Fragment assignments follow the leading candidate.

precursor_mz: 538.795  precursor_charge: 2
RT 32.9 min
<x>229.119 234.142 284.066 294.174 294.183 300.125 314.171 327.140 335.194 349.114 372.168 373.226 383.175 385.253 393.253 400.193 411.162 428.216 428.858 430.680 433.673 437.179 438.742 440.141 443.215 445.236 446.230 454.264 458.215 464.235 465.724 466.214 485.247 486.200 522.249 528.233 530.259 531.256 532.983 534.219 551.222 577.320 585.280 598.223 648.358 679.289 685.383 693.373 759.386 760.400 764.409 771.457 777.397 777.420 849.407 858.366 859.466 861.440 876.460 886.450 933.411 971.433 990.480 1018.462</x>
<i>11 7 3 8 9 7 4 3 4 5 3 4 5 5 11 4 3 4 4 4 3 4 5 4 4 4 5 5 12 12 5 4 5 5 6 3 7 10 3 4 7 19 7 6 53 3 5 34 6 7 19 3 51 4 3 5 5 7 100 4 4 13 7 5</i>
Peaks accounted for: VE internal = 229.119, y2 = 234.142, EAL internal = 314.171, y3 = 335.194, y8(2+) = 438.742, EALE internal = 443.215, y4-18 = 446.230, y4 = 464.235, y5 = 577.320, y6 = 648.358, y7-18 = 759.386, y7 = 777.397, y8 = 876.460
Likeliest peptide: SLVEALETSK [99%]
PTMs: none; Chemical formula: C46H81N11O18; Calculated mass: 1075.5761 Da; Bond coverage: 7 of 9; Species: Caulobacter vibrioides

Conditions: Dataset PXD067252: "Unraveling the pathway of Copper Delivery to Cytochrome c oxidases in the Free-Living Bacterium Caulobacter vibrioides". The sample derives from Caulobacter vibrioides NA1000. The sample: strain: NA1000; material: whole cells. The peptides come from proteins digested with trypsin. The data come from timsTOF Pro.